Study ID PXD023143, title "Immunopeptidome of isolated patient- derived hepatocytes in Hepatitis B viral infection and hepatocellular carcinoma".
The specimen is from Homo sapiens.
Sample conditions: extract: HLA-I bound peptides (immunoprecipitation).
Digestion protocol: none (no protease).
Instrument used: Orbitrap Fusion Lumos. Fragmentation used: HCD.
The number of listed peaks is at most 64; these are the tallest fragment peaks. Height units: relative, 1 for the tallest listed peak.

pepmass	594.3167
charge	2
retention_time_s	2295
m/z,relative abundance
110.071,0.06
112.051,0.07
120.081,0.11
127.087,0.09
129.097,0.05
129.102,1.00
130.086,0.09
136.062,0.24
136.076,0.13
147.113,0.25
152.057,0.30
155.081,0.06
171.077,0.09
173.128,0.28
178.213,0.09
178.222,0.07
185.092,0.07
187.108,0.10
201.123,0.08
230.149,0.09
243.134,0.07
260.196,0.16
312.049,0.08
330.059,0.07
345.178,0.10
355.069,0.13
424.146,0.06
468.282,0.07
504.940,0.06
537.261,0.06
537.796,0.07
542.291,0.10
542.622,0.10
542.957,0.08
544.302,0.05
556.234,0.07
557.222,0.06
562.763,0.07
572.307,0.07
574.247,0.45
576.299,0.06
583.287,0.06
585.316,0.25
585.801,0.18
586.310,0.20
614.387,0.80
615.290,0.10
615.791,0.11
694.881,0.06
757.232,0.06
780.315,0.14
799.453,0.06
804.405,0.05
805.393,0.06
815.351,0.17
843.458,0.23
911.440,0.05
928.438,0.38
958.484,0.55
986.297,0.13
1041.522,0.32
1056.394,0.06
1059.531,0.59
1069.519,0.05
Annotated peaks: y1-H2O = 129.10 | y1-NH3 = 130.09 | y1 = 147.11 | internal PS = 185.09 | b2 = 230.15 | y2 = 260.20 | b3 = 345.18 | internal PSGLL = 468.28 | b6-H2O = 556.23 | b6-NH3 = 557.22 | b6 = 574.25 | precursor-H2O²⁺ = 585.32 | precursor-NH3²⁺ = 585.80 | y6 = 614.39 | b9 = 815.35 | y9 = 843.46 | b10 = 928.44 | y10 = 958.48 | b11 = 1041.52 | y11 = 1059.53
ID: KTDGGDPSGLLK [confident]
Elemental formula: C50H86N14O19
Precursor error: -0.4 ppm
Matched intensity: 59%
Source protein: 5-aminolevulinate synthase, non-specific, mitochondrial (ALAS1, P13196)
Protein's organism: Homo sapiens
Order taken from the database: G4-D6, P7-G9